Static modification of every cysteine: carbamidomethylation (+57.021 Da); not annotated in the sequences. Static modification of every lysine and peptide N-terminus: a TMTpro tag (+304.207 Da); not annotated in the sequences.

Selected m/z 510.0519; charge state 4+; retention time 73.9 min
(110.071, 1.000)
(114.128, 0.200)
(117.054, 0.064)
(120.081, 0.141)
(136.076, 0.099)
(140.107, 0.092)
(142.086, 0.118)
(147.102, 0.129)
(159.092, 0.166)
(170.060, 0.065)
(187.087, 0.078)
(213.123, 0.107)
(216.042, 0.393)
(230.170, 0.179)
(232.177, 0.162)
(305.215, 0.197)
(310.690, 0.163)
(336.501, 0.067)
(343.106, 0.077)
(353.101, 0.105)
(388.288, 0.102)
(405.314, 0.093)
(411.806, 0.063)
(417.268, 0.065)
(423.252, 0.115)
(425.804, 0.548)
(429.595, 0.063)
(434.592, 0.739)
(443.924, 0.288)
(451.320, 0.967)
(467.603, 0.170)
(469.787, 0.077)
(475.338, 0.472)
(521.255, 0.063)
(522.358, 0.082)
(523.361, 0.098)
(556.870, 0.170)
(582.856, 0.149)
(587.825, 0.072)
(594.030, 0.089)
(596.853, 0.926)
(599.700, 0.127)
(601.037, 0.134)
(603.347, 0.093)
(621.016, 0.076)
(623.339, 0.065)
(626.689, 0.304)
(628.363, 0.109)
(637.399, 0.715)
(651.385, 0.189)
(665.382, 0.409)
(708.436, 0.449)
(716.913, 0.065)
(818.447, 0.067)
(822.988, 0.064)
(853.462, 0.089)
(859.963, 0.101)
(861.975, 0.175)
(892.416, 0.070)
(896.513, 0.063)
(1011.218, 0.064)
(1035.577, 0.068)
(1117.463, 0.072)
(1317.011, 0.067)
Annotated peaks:
* 451.32 = y(1)
* 637.40 = y(2)
* 708.44 = y(3)
* 423.25 = y(4)++
* 425.80 = b(2)++
* 475.34 = b(3)++
* 596.85 = b(4)++
* 665.38 = b(5)++
* 443.92 = b(5)+++
* 467.60 = b(6)+++
* 310.69 = y(2)-NH3++
* 343.11 = internal VY(ph)
* 110.07 = immonium H
* 136.08 = immonium Y
* 159.09 = immonium W
* 216.04 = immonium Y(ph)
* 305.22 = cleaved tag
First choice: LKVY(ph)HAWK
Match confidence: firm, 99%
Modifications: phosphorylation on Y4
Molecular formula: C76[13C]21H153N16[15N]6O22P
Monoisotopic mass: 2036.1794 Da
Mass error: -0.4 ppm
Share of listed intensity explained: 57%
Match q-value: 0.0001
From protein: Unconventional myosin-VI (MYO6, Q9UM54)
Position in protein: 1118-1125
Species: Homo sapiens
Precursor neutral mass: 2036.178 Da

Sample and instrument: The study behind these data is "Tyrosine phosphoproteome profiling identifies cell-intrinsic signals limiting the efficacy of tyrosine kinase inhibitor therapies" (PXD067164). Species sampled: Homo sapiens. Sample conditions: material: cultured cancer cells; medium: RPMI-1640 with 10% FBS; extract: phosphotyrosine peptide immunoprecipitation then Fe-NTA enrichment. The protease here was trypsin. Setup: Orbitrap Exploris 480, HCD.